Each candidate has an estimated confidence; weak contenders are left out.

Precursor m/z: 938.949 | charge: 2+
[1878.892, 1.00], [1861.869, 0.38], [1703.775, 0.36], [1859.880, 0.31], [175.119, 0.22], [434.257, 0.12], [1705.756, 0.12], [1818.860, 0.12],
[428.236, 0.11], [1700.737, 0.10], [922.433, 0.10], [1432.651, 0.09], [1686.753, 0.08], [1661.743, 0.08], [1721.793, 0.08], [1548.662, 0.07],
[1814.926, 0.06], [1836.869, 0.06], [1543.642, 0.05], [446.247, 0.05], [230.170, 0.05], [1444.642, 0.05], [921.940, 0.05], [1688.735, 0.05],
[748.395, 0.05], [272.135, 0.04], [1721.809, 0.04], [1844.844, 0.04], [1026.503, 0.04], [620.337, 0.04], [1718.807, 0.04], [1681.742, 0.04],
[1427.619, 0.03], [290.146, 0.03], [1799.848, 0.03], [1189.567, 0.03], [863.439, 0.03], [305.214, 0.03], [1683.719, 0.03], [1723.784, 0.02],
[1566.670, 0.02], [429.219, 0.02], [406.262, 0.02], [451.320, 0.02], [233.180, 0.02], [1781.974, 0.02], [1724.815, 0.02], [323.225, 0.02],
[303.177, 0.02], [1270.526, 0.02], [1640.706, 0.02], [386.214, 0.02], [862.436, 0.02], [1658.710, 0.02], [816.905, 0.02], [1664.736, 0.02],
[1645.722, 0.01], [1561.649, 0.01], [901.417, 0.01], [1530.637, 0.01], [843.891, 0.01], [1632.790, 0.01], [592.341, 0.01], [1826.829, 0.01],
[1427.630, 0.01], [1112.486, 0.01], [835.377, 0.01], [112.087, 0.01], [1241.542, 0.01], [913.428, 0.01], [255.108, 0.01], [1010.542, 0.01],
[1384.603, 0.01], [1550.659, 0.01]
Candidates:
#1 (tmtpro)-EWQNYYQDRDR (confident)
Chemical formula: C76[13C]7H118N22[15N]2O26
Share of listed intensity explained: 16%
Bond coverage: 7 of 10
Protein's organism: Python bivittatus
Residues the ladder does not order: Y5-D8
Assigned peaks: y1 at 175.119, y2 at 290.146, y3 at 446.247, b1 at 434.257, b2 at 620.337, b3 at 748.395, b4 at 862.436, y2-H2O at 272.135, y3-H2O at 428.236, y3-NH3 at 429.219, y6-NH3 at 835.377, a1 at 406.262, a2 at 592.341, imm(R-NH3) at 112.087, tag ion at 305.214

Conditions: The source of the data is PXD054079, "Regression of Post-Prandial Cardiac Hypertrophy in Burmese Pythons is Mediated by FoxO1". Species of origin: Python bivittatus. Conditions of this sample: material: heart ventricle tissue; mixed: pooled feeding timepoints (TMT multiplex). The digest was prepared with trypsin. MS instrument: Q Exactive HF-X. Fragment m/z values are singly charged equivalents where a charge could be assigned, and as recorded otherwise.